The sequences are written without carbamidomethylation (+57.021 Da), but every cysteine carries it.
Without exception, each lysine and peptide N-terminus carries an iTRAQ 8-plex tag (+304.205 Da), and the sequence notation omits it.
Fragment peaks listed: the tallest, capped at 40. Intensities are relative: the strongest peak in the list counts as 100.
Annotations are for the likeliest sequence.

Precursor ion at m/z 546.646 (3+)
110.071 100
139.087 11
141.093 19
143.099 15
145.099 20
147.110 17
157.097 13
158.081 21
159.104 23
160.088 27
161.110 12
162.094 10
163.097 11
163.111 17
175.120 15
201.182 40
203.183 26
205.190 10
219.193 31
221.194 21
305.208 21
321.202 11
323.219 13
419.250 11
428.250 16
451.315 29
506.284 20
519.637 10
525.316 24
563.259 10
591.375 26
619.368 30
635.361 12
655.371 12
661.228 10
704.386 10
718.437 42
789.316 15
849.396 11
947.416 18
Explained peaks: 110.071 (immonium H), 305.208 (cleaved tag), 419.250 (b1), 428.250 (b5++), 451.315 (y1), 506.284 (b2), 591.375 (a3), 619.368 (b3), 655.371 (y3), 718.437 (b4)
ID: NSIVHQGM[Oxidation]K
Certainty: firm, 99%
Calculated mass: 1636.9180 Da
Intensity explained: 38%
Bond coverage: 7 of 8

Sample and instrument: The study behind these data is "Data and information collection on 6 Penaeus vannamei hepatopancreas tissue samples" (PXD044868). This sample is of Penaeus vannamei origin. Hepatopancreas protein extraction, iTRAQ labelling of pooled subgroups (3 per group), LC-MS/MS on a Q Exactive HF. Conditions of this sample: material: hepatopancreas; treatment: white spot syndrome virus infection; time: 12 h post infection. Enzyme: trypsin. Spectra were acquired on Q Exactive HF.